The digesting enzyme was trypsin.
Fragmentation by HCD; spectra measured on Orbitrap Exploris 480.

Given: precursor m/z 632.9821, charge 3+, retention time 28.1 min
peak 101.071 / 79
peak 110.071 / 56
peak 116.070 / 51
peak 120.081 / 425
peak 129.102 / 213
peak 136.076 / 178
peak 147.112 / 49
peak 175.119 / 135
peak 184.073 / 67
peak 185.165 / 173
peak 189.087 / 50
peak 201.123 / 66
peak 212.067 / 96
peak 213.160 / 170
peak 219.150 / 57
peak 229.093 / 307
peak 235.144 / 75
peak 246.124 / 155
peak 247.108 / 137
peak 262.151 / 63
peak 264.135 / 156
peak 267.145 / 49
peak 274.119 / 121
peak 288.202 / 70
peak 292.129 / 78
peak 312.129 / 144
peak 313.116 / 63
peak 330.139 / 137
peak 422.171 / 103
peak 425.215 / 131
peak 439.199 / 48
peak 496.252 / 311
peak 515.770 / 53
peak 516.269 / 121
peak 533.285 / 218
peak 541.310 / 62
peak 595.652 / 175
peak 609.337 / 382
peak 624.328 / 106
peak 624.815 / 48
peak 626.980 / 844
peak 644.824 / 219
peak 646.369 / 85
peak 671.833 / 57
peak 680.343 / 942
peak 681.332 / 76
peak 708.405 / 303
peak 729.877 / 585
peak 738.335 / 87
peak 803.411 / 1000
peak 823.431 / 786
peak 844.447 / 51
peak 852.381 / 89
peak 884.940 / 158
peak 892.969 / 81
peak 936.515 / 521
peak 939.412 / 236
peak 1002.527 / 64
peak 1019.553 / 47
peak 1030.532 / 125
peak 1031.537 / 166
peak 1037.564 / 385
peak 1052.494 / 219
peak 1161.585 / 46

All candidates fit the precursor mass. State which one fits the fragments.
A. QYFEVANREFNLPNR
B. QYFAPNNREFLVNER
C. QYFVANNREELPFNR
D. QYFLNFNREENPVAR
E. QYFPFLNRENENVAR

C
The counts of b and y ions that match are 8 for A, 6 for B, 11 for C, 6 for D and 6 for E.

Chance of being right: 0.99
Assignments: y1 175.119 | y4 533.285 | y4²⁺ 267.145 | y5 646.369 | y10²⁺ 644.824 | y11²⁺ 680.343 | y12²⁺ 729.877 | y13²⁺ 803.411 | y14²⁺ 884.940 | b2 292.129 | b3 439.199 | y11-NH3²⁺ 671.833 | b2-H2O 274.119 | b3-NH3 422.171 | a1 101.071 | a2 264.135 | precursor-H2O³⁺ 626.980 | immonium F 120.081 | immonium Y 136.076
Probably mixed in: NNTLDVIAYSR, 2+, precursor 633.33. Ions: b2 229.093 | y2 262.151 | b3 330.139 | y3 425.215 | y4 496.252 | y5 609.337 | y6 708.405 | y7 823.431 | y8 936.515 | y9 1037.564